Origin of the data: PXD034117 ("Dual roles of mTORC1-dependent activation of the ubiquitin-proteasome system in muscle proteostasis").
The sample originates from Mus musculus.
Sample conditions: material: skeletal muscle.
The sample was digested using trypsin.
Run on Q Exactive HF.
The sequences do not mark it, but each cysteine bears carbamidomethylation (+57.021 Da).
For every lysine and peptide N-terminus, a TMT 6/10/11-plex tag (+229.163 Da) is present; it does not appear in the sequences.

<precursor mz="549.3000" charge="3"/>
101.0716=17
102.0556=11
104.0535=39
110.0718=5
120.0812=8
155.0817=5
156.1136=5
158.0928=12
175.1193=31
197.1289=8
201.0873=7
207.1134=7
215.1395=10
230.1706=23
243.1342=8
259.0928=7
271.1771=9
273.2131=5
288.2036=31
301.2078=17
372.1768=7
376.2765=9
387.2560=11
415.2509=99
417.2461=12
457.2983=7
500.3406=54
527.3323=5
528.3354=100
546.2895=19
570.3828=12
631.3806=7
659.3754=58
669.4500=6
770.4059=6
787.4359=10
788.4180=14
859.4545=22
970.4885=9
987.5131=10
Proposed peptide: ANLMQAEIEELR
How sure: 99%
Runners-up: none
Molecular formula: C67[13C]4H121N18[15N]O23S | Calculated mass: 1644.8708 Da | Error: +4.5 ppm | Bond coverage: 11 of 11 | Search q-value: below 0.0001 | Species: Mus musculus
Fragment annotation:
101.0716=17 immonium Q
102.0556=11 immonium E
104.0535=39 immonium M
110.0718=5 unassigned
120.0812=8 unassigned
155.0817=5 unassigned
156.1136=5 unassigned
158.0928=12 y1-NH3
175.1193=31 y1
197.1289=8 unassigned
201.0873=7 internal-AE
207.1134=7 unassigned
215.1395=10 internal-EI-CO
230.1706=23 whole tag
243.1342=8 internal-EI
259.0928=7 internal-EE
271.1771=9 y2-NH3
273.2131=5 a1
288.2036=31 y2
301.2078=17 b1
372.1768=7 internal-EIE
376.2765=9 unassigned
387.2560=11 a2
415.2509=99 b2
417.2461=12 y3
457.2983=7 unassigned
500.3406=54 a3
527.3323=5 unassigned
528.3354=100 b3
546.2895=19 y4
570.3828=12 unassigned
631.3806=7 a4
659.3754=58 b4
669.4500=6 unassigned
770.4059=6 b5-NH3
787.4359=10 b5
788.4180=14 y6
859.4545=22 y7
970.4885=9 b7-NH3
987.5131=10 b7